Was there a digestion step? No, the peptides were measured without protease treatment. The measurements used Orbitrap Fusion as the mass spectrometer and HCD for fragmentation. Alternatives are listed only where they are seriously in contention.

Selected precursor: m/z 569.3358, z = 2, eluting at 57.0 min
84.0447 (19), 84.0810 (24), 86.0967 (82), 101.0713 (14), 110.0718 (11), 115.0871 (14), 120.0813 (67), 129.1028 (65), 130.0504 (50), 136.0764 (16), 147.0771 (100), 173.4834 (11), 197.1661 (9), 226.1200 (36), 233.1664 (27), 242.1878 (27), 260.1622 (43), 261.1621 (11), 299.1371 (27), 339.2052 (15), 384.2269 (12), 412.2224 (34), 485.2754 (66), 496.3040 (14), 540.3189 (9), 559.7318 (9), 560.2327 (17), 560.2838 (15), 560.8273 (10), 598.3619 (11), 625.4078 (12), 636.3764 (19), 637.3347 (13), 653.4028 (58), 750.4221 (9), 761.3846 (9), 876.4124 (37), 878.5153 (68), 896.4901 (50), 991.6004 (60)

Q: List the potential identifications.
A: KLPSNLPQLQ - 99%

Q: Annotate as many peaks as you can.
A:
84.0447	Q-17 immonium
84.0810	K-17 immonium
86.0967	L/I immonium
101.0713	Q immonium
130.0504	y1-17
147.0771	y1
226.1200	internal PQ
242.1878	b2
260.1622	y2
299.1371	internal PSN
339.2052	internal LPQ
412.2224	internal LPSN
485.2754	y4
496.3040	b9(2+)
540.3189	b5
560.8273	parent-17(2+)
598.3619	y5
625.4078	a6
636.3764	b6-17
637.3347	internal PSNLPQ
653.4028	b6
878.5153	b8
896.4901	y8
991.6004	b9

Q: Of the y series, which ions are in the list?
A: y1, y2, y4, y5 and y8.

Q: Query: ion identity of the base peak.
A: Ion y1 is the peak at m/z 147.0771: the last residue (Q), charge 1+.